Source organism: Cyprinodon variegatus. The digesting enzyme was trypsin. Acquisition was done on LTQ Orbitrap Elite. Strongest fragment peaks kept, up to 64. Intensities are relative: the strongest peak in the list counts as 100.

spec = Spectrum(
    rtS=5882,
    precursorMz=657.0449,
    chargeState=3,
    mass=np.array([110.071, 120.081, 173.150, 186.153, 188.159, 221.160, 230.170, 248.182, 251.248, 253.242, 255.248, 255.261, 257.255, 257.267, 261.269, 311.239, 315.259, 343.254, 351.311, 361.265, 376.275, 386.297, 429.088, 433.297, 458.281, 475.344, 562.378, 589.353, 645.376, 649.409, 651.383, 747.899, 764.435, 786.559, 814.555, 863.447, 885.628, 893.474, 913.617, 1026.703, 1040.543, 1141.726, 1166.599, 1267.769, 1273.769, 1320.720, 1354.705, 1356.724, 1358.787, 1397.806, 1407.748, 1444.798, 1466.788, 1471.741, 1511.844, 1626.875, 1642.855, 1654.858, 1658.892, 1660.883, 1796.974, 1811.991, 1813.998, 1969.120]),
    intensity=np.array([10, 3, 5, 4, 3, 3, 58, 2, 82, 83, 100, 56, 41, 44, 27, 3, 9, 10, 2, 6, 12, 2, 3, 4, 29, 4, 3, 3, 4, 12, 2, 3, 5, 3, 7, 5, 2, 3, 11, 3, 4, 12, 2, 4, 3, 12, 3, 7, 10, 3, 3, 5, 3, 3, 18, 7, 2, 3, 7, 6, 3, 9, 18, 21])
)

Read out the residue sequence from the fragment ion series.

Precursor: m/z 657.0449; charge: 3+; neutral mass: 1968.113 Da.

Reading from the C-terminal end, the y series starts at water plus a proton (19.018):
y1 376.275: +357.257 = K(+229.16)
y2 475.344: +99.069 = V
y3 562.378: +87.034 = S
y4 649.409: +87.031 = S
y5 764.435: +115.026 = D
y6 893.474: +129.039 = E
y7 1040.543: +147.069 = F
y8 1397.806: +357.263 = K(+229.16)
y9 1511.844: +114.038 = N
y10 1626.875: +115.031 = perhaps D
The whole peptide (MH+) lies 342.25 above the last y ion, matching L/I with the terminal +229.16

With a proton (1.007) as the starting point, the b ladder from the N-terminus reads:
b1 343.254: +342.247 = L/I with the terminal +229.16
b2 458.281: +115.027 = perhaps D
b ion 1320.720: +862.439 = a gap, left open
b ion 1407.748: +87.028 = S
From the last b ion to the whole peptide (MH+ - H2O): 543.36 = a gap, left open

So far the sequence reads [+229.1629]-L[115.027]NK[+229.1629]FEDSSVK[+229.1629], with masses in place of the unread parts. Mass does not tell L from I, so L stands for either.

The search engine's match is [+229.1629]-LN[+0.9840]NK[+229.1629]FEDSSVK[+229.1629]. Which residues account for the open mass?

115.027 = N[+0.9840] (calculated 115.027)
Calculated mass 1968.114 Da; observed 1968.113 Da.

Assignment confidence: confident
Assigned peaks:
230.170  tag ion
458.281  b2
1969.120  p
1511.844  y9
376.275  y1
1320.720  b7
649.409  y4
343.254  b1
315.259  a1
1626.875  y10
764.435  y5
1040.543  y7
475.344  y2
1407.748  b8
1397.806  y8
120.081  imm. F
562.378  y3
747.899  b9++
893.474  y6